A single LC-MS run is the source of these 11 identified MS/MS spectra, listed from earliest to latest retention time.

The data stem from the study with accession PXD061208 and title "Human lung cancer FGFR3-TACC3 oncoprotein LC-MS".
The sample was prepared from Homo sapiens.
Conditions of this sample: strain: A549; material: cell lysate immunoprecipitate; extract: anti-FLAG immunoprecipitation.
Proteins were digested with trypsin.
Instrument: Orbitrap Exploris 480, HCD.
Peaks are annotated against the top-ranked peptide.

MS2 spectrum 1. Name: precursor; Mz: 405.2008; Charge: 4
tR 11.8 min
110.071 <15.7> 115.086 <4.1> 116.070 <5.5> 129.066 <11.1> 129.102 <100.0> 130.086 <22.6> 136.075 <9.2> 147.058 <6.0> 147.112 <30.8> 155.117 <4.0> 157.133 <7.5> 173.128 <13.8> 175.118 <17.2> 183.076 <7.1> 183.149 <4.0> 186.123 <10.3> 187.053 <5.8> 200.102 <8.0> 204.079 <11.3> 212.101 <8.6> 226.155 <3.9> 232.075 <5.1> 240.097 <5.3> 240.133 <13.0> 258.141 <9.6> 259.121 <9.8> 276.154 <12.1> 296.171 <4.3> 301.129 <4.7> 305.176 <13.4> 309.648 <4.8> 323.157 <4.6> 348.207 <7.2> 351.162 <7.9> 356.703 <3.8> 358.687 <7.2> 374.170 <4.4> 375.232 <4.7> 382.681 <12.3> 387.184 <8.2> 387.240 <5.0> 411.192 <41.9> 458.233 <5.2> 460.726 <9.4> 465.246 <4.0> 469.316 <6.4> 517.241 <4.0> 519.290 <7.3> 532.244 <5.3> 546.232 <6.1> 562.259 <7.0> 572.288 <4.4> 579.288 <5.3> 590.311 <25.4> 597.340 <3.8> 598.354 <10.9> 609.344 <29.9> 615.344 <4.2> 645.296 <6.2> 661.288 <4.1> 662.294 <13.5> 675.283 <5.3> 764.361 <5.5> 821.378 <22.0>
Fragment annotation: 147.112 -> y1, 276.154 -> y2, 590.311 -> y5, 764.361 -> y6, 382.681 -> y6(2+), 821.378 -> y7, 411.192 -> y7(2+), 460.726 -> y8(2+), 129.102 -> y1-H2O, 130.086 -> y1-NH3, 258.141 -> y2-H2O, 387.184 -> y3-H2O, 374.170 -> y6-NH3(2+), 240.097 -> b2-H2O, 465.246 -> b4-H2O, 579.288 -> b5-H2O
Match: EQKPNTVGC[+71.0371]GKEEK [probable, 90%]
Source protein: La-related protein 4B (LARP4B, Q92615)
Location: 671-684
Observed mass: 1616.774 Da

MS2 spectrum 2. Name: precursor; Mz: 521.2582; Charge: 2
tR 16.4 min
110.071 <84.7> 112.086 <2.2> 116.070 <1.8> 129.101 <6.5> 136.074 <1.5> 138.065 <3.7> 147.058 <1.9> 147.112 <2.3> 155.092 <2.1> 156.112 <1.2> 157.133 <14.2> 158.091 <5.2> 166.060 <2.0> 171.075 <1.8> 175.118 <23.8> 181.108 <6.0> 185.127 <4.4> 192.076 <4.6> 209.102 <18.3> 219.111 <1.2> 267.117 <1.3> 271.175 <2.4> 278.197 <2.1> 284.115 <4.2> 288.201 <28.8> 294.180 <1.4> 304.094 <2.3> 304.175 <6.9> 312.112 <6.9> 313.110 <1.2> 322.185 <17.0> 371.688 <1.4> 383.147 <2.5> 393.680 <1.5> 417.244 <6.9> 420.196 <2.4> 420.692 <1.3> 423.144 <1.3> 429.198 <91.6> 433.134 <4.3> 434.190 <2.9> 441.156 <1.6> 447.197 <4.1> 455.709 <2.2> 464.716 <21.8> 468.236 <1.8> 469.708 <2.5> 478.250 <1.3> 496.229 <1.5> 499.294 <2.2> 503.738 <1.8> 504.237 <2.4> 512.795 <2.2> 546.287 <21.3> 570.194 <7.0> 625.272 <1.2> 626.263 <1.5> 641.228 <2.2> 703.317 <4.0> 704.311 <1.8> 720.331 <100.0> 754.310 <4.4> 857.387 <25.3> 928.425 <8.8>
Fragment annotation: 175.118 -> y1, 288.201 -> y2, 417.244 -> y3, 546.287 -> y4, 720.331 -> y5, 857.387 -> y6, 429.198 -> y6(2+), 928.425 -> y7, 464.716 -> y7(2+), 185.127 -> b2, 322.185 -> b3, 496.229 -> b4, 625.272 -> b5, 754.310 -> b6, 158.091 -> y1-NH3, 271.175 -> y2-NH3, 420.196 -> y6-H2O(2+), 455.709 -> y7-H2O(2+), 304.175 -> b3-H2O, 157.133 -> a2, 468.236 -> a4, 181.108 -> AH-CO internal, 209.102 -> AH internal, 284.115 -> HC[+71.0371]-CO internal, 304.094 -> C[+71.0371]E internal, 312.112 -> HC[+71.0371] internal, 383.147 -> AHC[+71.0371] internal, 433.134 -> C[+71.0371]EE internal, 570.194 -> HC[+71.0371]EE internal, 110.071 -> Imm-H, 112.086 -> Imm-R-NH3
Match: LAHC[+71.0371]EELR [probable, 90%]
Source protein: Eukaryotic translation initiation factor 5B (EIF5B, O60841)
Location: 850-857
Observed mass: 1040.502 Da

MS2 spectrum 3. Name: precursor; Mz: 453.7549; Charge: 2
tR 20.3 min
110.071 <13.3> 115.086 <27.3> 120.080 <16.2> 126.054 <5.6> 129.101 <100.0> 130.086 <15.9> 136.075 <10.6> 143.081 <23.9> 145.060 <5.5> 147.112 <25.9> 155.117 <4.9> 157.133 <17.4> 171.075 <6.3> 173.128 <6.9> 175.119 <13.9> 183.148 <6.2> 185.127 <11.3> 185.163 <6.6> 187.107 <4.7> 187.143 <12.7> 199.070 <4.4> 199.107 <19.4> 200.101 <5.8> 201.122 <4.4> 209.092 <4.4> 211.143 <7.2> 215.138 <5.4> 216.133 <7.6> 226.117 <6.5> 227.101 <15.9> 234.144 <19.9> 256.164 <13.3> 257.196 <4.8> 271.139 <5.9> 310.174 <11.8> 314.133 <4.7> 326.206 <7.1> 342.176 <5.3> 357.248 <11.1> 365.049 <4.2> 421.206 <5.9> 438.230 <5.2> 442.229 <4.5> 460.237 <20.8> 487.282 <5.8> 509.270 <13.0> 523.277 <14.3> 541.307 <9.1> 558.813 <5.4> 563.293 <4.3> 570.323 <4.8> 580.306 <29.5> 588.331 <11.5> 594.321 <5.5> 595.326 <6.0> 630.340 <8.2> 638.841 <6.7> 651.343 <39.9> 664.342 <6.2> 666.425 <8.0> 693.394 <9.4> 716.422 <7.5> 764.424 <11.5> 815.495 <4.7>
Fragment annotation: 147.112 -> y1, 310.174 -> y2, 438.230 -> y3, 509.270 -> y4, 580.306 -> y5, 651.343 -> y6, 764.424 -> y7, 143.081 -> b2, 256.164 -> b3, 129.101 -> y1-H2O, 130.086 -> y1-NH3, 421.206 -> y3-NH3, 115.086 -> a2, 271.139 -> AAQ internal, 342.176 -> AAAQ internal, 136.075 -> Imm-Y
Match: AALAAAQYK [secure, 99%]
Precursor mass error: -2.0 ppm
Source protein: Probable JmjC domain-containing histone demethylation protein 2C (JMJD1C, Q15652)
Location: 1487-1495
Observed mass: 905.495 Da

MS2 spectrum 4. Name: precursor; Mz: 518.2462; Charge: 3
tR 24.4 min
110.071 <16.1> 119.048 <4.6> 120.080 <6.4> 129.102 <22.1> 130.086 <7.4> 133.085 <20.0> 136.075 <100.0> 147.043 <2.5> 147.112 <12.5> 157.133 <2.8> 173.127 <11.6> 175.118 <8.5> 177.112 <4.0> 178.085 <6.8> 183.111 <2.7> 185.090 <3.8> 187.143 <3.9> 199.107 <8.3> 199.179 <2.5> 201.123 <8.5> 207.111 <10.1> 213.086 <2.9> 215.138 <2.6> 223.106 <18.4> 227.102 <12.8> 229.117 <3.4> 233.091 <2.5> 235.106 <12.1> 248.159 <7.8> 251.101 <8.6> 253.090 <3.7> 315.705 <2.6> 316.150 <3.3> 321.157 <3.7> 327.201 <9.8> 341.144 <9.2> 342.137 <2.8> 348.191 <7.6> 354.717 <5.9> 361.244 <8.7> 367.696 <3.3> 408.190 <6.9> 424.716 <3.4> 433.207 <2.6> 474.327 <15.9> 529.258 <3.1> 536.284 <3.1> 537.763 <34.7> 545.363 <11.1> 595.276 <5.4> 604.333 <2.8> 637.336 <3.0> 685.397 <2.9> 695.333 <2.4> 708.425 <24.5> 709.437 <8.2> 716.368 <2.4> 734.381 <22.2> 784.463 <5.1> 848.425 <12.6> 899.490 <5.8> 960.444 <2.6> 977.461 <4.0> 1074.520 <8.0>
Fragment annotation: 147.112 -> y1, 321.157 -> y2, 408.190 -> y3, 536.284 -> y4, 637.336 -> y5, 734.381 -> y6, 367.696 -> y6(2+), 848.425 -> y7, 424.716 -> y7(2+), 977.461 -> y8, 1074.520 -> y9, 537.763 -> y9(2+), 595.276 -> y10(2+), 695.333 -> y12(2+), 251.101 -> b2, 129.102 -> y1-H2O, 130.086 -> y1-NH3, 716.368 -> y6-H2O, 960.444 -> y8-NH3, 233.091 -> b2-H2O, 223.106 -> a2, 173.127 -> SL-CO internal, 183.111 -> SL-H2O internal, 185.090 -> DP-CO internal, 199.107 -> PT internal, 201.123 -> SL internal, 213.086 -> DP internal, 227.102 -> PE internal, 229.117 -> LD internal, 316.150 -> SLD internal, 327.201 -> PTK internal, 341.144 -> PEN internal, 136.075 -> Imm-Y
Match: YSLDPENPTKSC[+71.0371]K [probable, 90%]
Source protein: Large ribosomal subunit protein uL22 (RPL17, P18621)
Location: 4-16
Observed mass: 1551.717 Da

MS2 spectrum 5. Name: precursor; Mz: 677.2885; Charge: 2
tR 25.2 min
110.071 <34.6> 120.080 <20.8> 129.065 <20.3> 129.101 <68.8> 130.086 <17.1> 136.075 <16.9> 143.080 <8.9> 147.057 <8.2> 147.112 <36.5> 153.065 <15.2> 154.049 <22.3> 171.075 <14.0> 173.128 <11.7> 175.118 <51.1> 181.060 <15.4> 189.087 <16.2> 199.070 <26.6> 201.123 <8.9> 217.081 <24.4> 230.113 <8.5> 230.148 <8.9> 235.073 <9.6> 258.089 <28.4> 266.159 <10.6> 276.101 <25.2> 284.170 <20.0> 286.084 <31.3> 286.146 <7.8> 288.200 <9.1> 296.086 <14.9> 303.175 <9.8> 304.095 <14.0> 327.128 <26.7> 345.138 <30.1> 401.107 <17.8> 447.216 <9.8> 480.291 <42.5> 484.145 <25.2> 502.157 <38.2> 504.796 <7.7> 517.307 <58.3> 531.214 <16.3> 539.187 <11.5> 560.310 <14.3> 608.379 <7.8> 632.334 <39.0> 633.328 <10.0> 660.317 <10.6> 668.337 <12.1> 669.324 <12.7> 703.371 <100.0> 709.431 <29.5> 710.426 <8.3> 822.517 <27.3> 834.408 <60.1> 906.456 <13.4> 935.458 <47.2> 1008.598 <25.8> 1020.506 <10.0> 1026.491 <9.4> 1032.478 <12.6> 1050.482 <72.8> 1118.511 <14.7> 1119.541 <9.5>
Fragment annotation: 175.118 -> y1, 303.175 -> y2, 517.307 -> y4, 632.334 -> y5, 703.371 -> y6, 834.408 -> y7, 935.458 -> y8, 1050.482 -> y9, 304.095 -> b2, 286.146 -> y2-NH3, 1032.478 -> y9-H2O, 286.084 -> b2-H2O, 401.107 -> b3-H2O, 502.157 -> b4-H2O, 276.101 -> a2
Match: EC[+71.0371]DTMADTLQR [probable, 90%]
Source protein: RecQ-like DNA helicase BLM (BLM, P54132)
Location: 900-910
Observed mass: 1352.562 Da

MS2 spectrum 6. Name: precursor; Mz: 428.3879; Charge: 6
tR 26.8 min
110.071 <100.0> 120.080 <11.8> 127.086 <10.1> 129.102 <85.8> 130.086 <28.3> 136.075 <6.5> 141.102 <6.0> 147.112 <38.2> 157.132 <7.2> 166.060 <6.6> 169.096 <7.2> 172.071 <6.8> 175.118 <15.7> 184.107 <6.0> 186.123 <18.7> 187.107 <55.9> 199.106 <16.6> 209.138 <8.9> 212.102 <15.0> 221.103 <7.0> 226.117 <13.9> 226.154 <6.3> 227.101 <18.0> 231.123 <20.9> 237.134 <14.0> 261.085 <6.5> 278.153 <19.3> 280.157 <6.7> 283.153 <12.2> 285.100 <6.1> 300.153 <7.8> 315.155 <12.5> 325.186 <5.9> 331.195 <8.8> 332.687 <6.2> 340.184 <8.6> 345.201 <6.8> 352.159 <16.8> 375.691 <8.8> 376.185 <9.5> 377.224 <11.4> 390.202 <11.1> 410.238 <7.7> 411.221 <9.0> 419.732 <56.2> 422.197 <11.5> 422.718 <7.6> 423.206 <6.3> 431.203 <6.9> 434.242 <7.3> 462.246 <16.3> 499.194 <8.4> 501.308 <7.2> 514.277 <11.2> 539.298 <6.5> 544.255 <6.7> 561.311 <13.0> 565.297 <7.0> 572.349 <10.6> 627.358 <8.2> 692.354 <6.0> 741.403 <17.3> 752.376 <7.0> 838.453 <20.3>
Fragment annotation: 147.112 -> y1, 278.153 -> y2, 377.224 -> y3, 514.277 -> y4, 627.358 -> y5, 741.403 -> y6, 838.453 -> y7, 419.732 -> y7(2+), 280.157 -> y7(3+), 352.159 -> b3, 499.194 -> b4, 431.203 -> b7(2+), 544.255 -> b9(2+), 129.102 -> y1-H2O, 130.086 -> y1-NH3, 411.221 -> y7-NH3(2+), 422.197 -> b7-H2O(2+), 187.107 -> a2, 184.107 -> PN-CO internal, 199.106 -> PE-CO internal, 209.138 -> VH-CO internal, 212.102 -> PN internal, 226.154 -> PK internal, 227.101 -> PE internal, 237.134 -> VH internal, 285.100 -> HM[Oxidation] internal, 300.153 -> LAD internal, 325.186 -> PNL internal, 340.184 -> PEL internal, 462.246 -> PNLH internal, 561.311 -> PNLHV internal, 692.354 -> PNLHVM internal, 110.071 -> Imm-H
Match: DVHM[Oxidation]PKHPELADKNVPNLHVMK [secure, 99%]
Precursor mass error: -6.0 ppm
Observed mass: 2564.284 Da

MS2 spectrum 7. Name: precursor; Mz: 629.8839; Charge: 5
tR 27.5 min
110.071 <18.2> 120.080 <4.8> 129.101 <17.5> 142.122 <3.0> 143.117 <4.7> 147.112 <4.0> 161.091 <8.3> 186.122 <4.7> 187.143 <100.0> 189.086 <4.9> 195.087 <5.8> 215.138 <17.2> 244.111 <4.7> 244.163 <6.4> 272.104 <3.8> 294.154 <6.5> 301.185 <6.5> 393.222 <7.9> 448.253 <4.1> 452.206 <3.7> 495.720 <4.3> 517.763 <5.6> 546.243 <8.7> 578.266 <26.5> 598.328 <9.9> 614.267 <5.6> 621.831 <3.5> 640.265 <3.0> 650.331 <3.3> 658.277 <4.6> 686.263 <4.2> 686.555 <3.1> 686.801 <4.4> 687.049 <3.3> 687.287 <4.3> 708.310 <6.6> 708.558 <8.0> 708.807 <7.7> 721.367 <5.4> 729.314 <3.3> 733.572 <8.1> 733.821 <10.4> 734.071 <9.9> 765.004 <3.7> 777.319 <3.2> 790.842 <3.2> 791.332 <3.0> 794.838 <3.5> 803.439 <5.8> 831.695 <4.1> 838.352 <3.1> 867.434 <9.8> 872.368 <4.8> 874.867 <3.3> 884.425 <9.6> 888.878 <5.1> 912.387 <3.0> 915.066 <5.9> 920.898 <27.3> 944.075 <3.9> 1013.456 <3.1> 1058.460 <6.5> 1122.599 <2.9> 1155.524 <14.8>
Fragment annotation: 147.112 -> y1, 244.163 -> y2, 301.185 -> y3, 448.253 -> y4, 650.331 -> y6, 721.367 -> y7, 884.425 -> y8, 1155.524 -> y10, 578.266 -> y10(2+), 790.842 -> y13(2+), 872.368 -> y14(2+), 920.898 -> y15(2+), 614.267 -> y15(3+), 1013.456 -> y17(2+), 915.066 -> y24(3+), 944.075 -> y25(3+), 215.138 -> b2, 129.101 -> y1-H2O, 912.387 -> y15-NH3(2+), 187.143 -> a2, 161.091 -> TS-CO internal, 186.122 -> GK internal, 189.086 -> TS internal, 195.087 -> GH internal, 244.111 -> PC[+71.0371]-CO internal, 272.104 -> PC[+71.0371] internal, 686.263 -> PYC[+71.0371]NH internal, 110.071 -> Imm-H, 120.080 -> Imm-F
Match: TLTSGGHAEHEGKPYC[+71.0371]NHPC[+71.0371]YAAMFGPK [probable, 90%]
Source protein: Cysteine-rich protein 1 (CRIP1, P50238)
Location: 37-64
Observed mass: 3144.383 Da

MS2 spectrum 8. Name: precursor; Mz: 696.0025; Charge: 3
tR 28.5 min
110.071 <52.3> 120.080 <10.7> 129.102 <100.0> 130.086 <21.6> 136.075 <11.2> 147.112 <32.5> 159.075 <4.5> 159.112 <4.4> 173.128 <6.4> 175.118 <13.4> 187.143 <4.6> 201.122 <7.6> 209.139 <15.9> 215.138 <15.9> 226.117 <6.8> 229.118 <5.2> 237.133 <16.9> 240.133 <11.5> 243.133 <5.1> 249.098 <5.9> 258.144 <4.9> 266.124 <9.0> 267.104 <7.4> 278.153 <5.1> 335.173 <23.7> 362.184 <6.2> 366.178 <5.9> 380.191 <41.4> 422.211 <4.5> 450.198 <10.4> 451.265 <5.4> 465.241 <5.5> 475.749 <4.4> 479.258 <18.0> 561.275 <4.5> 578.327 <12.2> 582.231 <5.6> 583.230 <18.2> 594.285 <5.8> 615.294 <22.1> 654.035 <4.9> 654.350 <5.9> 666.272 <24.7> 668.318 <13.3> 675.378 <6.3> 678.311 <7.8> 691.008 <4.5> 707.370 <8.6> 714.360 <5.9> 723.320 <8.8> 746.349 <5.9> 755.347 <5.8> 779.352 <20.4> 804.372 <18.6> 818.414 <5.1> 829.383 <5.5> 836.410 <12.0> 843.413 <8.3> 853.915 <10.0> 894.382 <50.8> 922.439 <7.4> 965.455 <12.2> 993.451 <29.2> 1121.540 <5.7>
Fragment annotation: 147.112 -> y1, 278.153 -> y2, 335.173 -> y3, 450.198 -> y4, 666.272 -> y6, 779.352 -> y7, 894.382 -> y8, 993.451 -> y9, 1121.540 -> y10, 561.275 -> y10(2+), 804.372 -> y14(2+), 853.915 -> y15(2+), 922.439 -> y16(2+), 615.294 -> y16(3+), 243.133 -> b2, 380.191 -> b3, 479.258 -> b4, 240.133 -> b4(2+), 578.327 -> b5, 707.370 -> b6, 836.410 -> b7, 965.455 -> b8, 129.102 -> y1-H2O, 130.086 -> y1-NH3, 362.184 -> b3-H2O, 215.138 -> a2, 451.265 -> a4, 173.128 -> IS-CO internal, 201.122 -> IS internal, 209.139 -> HV-CO internal, 229.118 -> VE internal, 237.133 -> HV internal, 258.144 -> EK internal, 366.178 -> EHV internal, 465.241 -> EHVV internal, 110.071 -> Imm-H
Match: LEHVVEEEKVDISEDGMK [secure, 99%]
Precursor mass error: -3.8 ppm
Source protein: Replication factor C subunit 5 (RFC5, P40937)
Location: 186-203
Observed mass: 2084.986 Da

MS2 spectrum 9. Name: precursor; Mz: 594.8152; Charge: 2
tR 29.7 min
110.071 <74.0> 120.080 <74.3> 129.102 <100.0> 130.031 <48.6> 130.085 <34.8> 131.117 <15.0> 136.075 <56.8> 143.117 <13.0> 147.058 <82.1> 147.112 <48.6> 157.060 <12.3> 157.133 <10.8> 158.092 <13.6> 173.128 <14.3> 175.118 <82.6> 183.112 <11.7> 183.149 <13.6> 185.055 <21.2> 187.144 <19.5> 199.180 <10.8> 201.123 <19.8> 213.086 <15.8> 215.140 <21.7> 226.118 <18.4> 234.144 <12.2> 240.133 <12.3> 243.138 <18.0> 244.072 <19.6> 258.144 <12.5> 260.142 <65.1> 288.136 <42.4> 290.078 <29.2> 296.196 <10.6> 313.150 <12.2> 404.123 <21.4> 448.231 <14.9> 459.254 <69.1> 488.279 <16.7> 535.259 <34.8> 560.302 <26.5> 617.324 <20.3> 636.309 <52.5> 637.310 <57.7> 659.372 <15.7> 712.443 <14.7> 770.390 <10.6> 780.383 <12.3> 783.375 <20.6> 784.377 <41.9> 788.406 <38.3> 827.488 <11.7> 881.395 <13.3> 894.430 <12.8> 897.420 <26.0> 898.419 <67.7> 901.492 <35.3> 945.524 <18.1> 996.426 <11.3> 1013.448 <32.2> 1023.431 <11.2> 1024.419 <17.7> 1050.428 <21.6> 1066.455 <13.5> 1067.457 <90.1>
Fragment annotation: 147.112 -> y1, 234.144 -> y2, 459.254 -> y4, 560.302 -> y5, 659.372 -> y6, 788.406 -> y7, 901.492 -> y8, 288.136 -> b2, 129.102 -> y1-H2O, 130.085 -> y1-NH3, 770.390 -> y7-H2O, 260.142 -> a2, 313.150 -> PQS internal
Match: LC[+71.0371]IEVTPQSK [probable, 90%]
Source protein: ATP-binding cassette sub-family E member 1 (ABCE1, P61221)
Location: 37-46
Observed mass: 1187.616 Da

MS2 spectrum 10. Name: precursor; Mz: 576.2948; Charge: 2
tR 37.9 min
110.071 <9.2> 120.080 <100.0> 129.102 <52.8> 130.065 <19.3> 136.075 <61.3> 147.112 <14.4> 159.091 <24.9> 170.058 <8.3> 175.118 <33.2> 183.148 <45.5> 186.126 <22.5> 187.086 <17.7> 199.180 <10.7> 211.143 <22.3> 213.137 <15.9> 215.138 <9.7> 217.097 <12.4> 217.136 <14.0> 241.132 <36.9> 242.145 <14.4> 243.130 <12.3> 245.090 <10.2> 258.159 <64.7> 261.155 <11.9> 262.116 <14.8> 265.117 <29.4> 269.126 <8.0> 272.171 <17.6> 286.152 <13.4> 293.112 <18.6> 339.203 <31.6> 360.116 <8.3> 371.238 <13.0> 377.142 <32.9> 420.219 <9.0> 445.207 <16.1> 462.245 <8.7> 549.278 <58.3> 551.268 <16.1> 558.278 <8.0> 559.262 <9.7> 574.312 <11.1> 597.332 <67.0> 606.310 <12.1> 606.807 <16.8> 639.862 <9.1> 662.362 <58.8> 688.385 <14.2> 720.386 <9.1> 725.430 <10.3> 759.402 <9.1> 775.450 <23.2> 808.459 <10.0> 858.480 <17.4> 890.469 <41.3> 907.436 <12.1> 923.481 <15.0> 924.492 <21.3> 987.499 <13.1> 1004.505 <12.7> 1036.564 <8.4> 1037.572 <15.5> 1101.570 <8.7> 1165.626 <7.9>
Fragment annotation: 175.118 -> y1, 462.245 -> y3, 549.278 -> y4, 662.362 -> y5, 775.450 -> y6, 890.469 -> y7, 1004.505 -> y8, 262.116 -> b2, 377.142 -> b3, 987.499 -> y8-NH3, 245.090 -> b2-NH3, 360.116 -> b3-NH3, 120.080 -> Imm-F
Match: FNDLISC[+71.0371]IR [probable, 90%]
Source protein: SLIT-ROBO Rho GTPase-activating protein 1 (SRGAP1, Q7Z6B7)
Location: 597-605
Observed mass: 1150.575 Da

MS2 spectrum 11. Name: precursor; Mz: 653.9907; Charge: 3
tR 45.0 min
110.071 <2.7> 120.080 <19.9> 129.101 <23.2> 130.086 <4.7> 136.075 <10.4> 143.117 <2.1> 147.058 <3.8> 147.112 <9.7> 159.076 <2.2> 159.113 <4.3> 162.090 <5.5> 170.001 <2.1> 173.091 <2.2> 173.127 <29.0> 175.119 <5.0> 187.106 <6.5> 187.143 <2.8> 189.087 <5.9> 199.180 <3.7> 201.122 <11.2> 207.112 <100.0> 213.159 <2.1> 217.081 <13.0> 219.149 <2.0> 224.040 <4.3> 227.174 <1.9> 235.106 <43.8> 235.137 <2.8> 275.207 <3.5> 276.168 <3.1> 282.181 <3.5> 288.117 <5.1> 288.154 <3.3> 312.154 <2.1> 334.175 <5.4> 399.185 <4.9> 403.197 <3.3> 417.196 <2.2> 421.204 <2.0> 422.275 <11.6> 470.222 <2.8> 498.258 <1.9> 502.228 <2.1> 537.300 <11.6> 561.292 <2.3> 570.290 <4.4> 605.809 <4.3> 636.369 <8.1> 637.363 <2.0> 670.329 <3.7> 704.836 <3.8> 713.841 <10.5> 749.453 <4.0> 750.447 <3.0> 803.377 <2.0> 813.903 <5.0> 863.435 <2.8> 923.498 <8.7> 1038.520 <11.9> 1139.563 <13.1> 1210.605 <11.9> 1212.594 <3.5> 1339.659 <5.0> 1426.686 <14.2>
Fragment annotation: 147.112 -> y1, 275.207 -> y2, 422.275 -> y3, 537.300 -> y4, 636.369 -> y5, 749.453 -> y6, 923.498 -> y7, 1038.520 -> y8, 1139.563 -> y9, 570.290 -> y9(2+), 1210.605 -> y10, 605.809 -> y10(2+), 1339.659 -> y11, 670.329 -> y11(2+), 1426.686 -> y12, 713.841 -> y12(2+), 813.903 -> y14(2+), 863.435 -> y15(2+), 235.106 -> b2, 334.175 -> b3, 421.204 -> b4, 129.101 -> y1-H2O, 130.086 -> y1-NH3, 704.836 -> y12-H2O(2+), 403.197 -> b4-H2O, 207.112 -> a2, 159.113 -> VS-CO internal, 173.091 -> AT internal, 173.127 -> SI-CO internal, 187.106 -> VS internal, 189.087 -> SE-CO internal, 201.122 -> SI internal, 213.159 -> LV internal, 217.081 -> SE internal, 276.168 -> FK internal, 288.117 -> SEA internal, 288.154 -> SIS internal, 417.196 -> SISE internal, 502.228 -> DC[+71.0371]LV internal, 120.080 -> Imm-F
Match: SFVSISEATDC[+71.0371]LVDFKK [probable, 90%]
Source protein: BRCA1-A complex subunit RAP80 (UIMC1, Q96RL1)
Location: 681-697
Observed mass: 1958.950 Da